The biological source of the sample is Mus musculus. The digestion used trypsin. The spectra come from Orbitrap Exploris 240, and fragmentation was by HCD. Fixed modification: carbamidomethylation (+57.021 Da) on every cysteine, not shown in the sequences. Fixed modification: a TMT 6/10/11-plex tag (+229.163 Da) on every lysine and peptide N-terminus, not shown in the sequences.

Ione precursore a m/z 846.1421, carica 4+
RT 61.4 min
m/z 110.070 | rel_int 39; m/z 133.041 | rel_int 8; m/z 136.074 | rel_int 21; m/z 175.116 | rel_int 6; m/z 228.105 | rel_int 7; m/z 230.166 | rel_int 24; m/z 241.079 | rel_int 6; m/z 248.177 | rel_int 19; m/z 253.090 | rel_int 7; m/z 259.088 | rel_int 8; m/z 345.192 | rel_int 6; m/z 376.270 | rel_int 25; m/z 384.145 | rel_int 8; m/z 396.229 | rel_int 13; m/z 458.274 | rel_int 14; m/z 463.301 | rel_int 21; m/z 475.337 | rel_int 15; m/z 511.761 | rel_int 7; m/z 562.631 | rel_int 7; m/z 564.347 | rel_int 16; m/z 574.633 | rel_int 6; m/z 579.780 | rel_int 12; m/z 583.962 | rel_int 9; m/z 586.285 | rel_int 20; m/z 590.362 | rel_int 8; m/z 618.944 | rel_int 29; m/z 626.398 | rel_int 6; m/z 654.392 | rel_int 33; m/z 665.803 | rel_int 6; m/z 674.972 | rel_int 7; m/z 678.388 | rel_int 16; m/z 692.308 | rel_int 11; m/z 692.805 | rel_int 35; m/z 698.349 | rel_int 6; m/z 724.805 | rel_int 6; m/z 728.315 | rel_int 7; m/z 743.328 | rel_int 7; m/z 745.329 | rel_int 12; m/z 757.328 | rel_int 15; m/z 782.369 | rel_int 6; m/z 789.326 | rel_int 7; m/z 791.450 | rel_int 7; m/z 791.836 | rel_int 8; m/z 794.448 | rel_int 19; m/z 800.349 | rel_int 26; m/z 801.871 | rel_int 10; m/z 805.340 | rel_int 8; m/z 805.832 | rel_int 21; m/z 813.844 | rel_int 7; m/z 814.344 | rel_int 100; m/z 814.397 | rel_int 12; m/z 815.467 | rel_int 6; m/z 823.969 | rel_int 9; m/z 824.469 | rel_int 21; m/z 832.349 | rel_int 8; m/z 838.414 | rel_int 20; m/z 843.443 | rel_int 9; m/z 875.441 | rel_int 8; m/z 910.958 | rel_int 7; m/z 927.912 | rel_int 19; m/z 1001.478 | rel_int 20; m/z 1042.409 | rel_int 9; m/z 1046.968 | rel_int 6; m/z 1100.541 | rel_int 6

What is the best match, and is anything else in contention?
#1 DLPVHACSYCGIHDPACVVYCNTSK - 0.99

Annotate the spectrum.
m/z 110.070: imm H
m/z 133.041: imm C(cam)
m/z 136.074: imm Y
m/z 230.166: intact tag
m/z 345.192: b1
m/z 376.270: y1
m/z 396.229: b5^2
m/z 458.274: b2
m/z 463.301: y2
m/z 511.761: b7^2
m/z 564.347: y3
m/z 618.944: b14^3
m/z 626.398: a4
m/z 654.392: b4
m/z 674.972: b16^3
m/z 678.388: y4
m/z 728.315: b17^3
m/z 745.329: b11^2
m/z 791.450: b5
m/z 801.871: b12^2
m/z 838.414: y5
m/z 927.912: b14^2
m/z 1001.478: y6
m/z 1046.968: y16-NH3^2
m/z 1100.541: y7